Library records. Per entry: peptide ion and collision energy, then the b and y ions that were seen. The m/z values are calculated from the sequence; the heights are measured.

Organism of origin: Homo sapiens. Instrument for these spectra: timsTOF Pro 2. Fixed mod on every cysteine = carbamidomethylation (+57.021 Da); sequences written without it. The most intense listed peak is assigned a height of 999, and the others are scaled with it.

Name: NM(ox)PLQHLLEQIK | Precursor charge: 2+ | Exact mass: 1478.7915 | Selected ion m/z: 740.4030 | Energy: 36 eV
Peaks
262.09; 756 <b2>
388.26; 644 <y3>
517.30; 308 <y4>
600.28; 336 <b5>
630.38; 738 <y5>
737.34; 373 <b6>
743.47; 644 <y6>
850.42; 233 <b7>
880.53; 999 <y7>
963.51; 840 <b8>
1008.58; 196 <y8>
1092.55; 430 <b9>
1121.67; 467 <y9>
1218.72; 710 <y10>

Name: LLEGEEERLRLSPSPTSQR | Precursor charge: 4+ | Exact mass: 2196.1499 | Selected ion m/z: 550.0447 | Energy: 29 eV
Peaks
390.21; 590 <y3>
491.26; 626 <y4>
588.31; 819 <y5>
621.35; 710 <y11++>
675.34; 518 <y6>
713.39; 590 <b12++>
772.39; 120 <y7>
805.43; 999 <b14++>
828.44; 939 <y14++>
972.51; 698 <y9>

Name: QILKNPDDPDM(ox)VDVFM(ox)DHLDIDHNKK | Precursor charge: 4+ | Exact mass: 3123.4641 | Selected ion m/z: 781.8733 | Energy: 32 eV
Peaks
526.31; 941 <y4>
597.37; 358 <b5>
641.34; 558 <y5>
749.35; 674 <b13++>
764.86; 791 <y12++>
798.88; 358 <b14++>
814.40; 483 <y13++>
871.91; 491 <y14++>
872.42; 283 <b15++>
921.45; 183 <y15++>
924.48; 999 <b8>
982.53; 366 <y8>
994.96; 500 <y16++>
1052.48; 616 <y17++>
1101.00; 566 <y18++>
1158.52; 325 <y19++>

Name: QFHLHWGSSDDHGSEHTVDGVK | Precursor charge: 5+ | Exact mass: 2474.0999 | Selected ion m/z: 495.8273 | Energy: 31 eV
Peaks
303.20; 911 <y3>
413.19; 561 <b3>
418.23; 964 <y4>
517.30; 999 <y5>
583.28; 683 <y11++>
618.35; 780 <y6>
698.31; 210 <y13++>
755.40; 237 <y7>
785.34; 430 <y15++>
906.89; 587 <y17++>
971.48; 315 <y9>
993.47; 657 <b8>
1028.50; 333 <y10>
1165.56; 272 <y11>

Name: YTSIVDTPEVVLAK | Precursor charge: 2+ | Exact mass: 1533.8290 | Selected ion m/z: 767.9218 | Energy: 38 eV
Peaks
265.12; 314 <b2>
352.15; 402 <b3>
430.30; 163 <y4>
465.23; 207 <b4>
529.37; 283 <y5>
564.30; 358 <b5>
679.33; 440 <b6>
755.47; 616 <y7>
780.38; 289 <b7>
856.51; 999 <y8>
971.54; 471 <y9>
1070.61; 339 <y10>
1105.54; 163 <b10>
1183.69; 276 <y11>
1204.61; 207 <b11>
1270.73; 352 <y12>

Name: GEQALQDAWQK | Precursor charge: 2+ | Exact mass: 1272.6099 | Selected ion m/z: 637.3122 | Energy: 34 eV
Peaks
275.17; 570 <y2>
315.13; 579 <b3>
386.17; 675 <b4>
461.25; 342 <y3>
499.25; 868 <b5>
532.29; 911 <y4>
627.31; 237 <b6>
647.31; 158 <y5>
775.37; 535 <y6>
813.37; 701 <b8>
888.46; 193 <y7>
959.49; 999 <y8>
1087.55; 88 <y9>
1127.51; 175 <b10>

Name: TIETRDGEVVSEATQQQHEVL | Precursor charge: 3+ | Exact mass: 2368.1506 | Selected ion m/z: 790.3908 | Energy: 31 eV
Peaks
497.27; 773 <y4>
501.25; 986 <b9++>
591.79; 919 <y10++>
594.30; 826 <b11++>
601.33; 133 <b5>
625.33; 932 <y5>
753.39; 813 <y6>
827.41; 853 <y15++>
881.45; 559 <y7>
902.42; 426 <b8>
936.95; 893 <b17++>
982.50; 999 <y8>
1001.49; 972 <b9>
1005.48; 866 <b18++>
1053.53; 559 <y9>
1070.00; 679 <b19++>
1078.02; 333 <y19++>
1100.56; 653 <b10>
1119.54; 853 <b20++>
1182.57; 173 <y10>
1269.61; 653 <y11>

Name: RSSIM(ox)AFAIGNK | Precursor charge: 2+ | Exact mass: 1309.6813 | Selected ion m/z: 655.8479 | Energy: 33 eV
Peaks
261.16; 853 <y2>
318.18; 270 <y3>
331.17; 999 <b3>
431.26; 561 <y4>
591.29; 314 <b5>
649.37; 696 <y6>
662.33; 270 <b6>
809.40; 314 <b7>
880.43; 270 <b8>
993.52; 618 <b9>
1050.54; 292 <b10>
1067.56; 314 <y10>
1164.58; 719 <b11>

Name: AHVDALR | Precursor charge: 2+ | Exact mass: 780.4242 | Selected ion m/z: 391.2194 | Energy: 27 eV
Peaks
209.10; 121 <b2>
288.20; 51 <y2>
308.17; 70 <b3>
359.24; 382 <y3>
423.20; 76 <b4>
474.27; 404 <y4>
494.24; 63 <b5>
573.34; 999 <y5>
607.32; 64 <b6>
710.39; 74 <y6>

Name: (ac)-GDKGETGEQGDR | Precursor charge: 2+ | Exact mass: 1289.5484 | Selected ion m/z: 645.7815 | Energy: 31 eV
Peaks
343.16; 211 <b3>
347.17; 281 <y3>
400.18; 136 <b4>
475.23; 319 <y4>
529.23; 319 <b5>
604.27; 366 <y5>
630.27; 286 <b6>
661.29; 783 <y6>
687.29; 56 <b7>
762.34; 943 <y7>
816.34; 47 <b8>
891.38; 249 <y8>
944.40; 52 <b9>
948.40; 999 <y9>
1001.42; 202 <b10>
1116.44; 169 <b11>

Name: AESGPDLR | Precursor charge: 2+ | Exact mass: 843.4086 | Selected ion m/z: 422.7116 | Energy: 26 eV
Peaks
288.20; 119 <y2>
345.14; 144 <b4>
403.23; 163 <y3>
500.28; 999 <y4>
557.30; 621 <y5>
644.34; 752 <y6>
773.38; 434 <y7>

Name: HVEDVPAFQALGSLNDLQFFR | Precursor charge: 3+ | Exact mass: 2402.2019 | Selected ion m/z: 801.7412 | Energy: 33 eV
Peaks
237.13; 86 <b2>
374.68; 999 <b7++>
448.22; 742 <b8++>
469.26; 638 <y3>
512.25; 676 <b9++>
547.77; 799 <b10++>
580.27; 276 <b5>
597.31; 628 <y4>
598.81; 761 <y10++>
604.31; 761 <b11++>
710.40; 771 <y5>
748.36; 476 <b7>
825.43; 447 <y6>
895.43; 542 <b8>
912.48; 304 <y16++>
939.47; 200 <y7>
967.98; 875 <b18++>
1023.49; 333 <b9>
1041.52; 599 <b19++>
1052.55; 590 <y8>
1094.53; 590 <b10>
1139.58; 495 <y9>
1196.61; 247 <y10>
1309.69; 114 <y11>
1380.73; 371 <y12>
1693.82; 333 <b16>

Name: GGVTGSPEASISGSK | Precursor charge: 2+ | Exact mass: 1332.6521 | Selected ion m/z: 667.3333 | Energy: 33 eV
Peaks
291.17; 240 <y3>
315.17; 318 <b4>
372.19; 230 <b5>
378.20; 498 <y4>
459.22; 352 <b6>
491.28; 163 <y5>
556.27; 196 <b7>
578.31; 91 <y6>
649.35; 230 <y7>
685.32; 108 <b8>
756.35; 132 <b9>
778.39; 254 <y8>
843.38; 135 <b10>
875.45; 999 <y9>
956.47; 108 <b11>
962.48; 332 <y10>
1019.50; 437 <y11>
1120.55; 196 <y12>

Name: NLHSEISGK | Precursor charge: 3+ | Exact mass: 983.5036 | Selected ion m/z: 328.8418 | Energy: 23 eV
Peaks
291.17; 83 <y3>
365.19; 602 <b3>
379.20; 608 <y7++>
404.25; 320 <y4>
452.23; 70 <b4>
533.29; 384 <y5>
581.27; 519 <b5>
620.32; 999 <y6>
694.35; 525 <b6>
757.38; 327 <y7>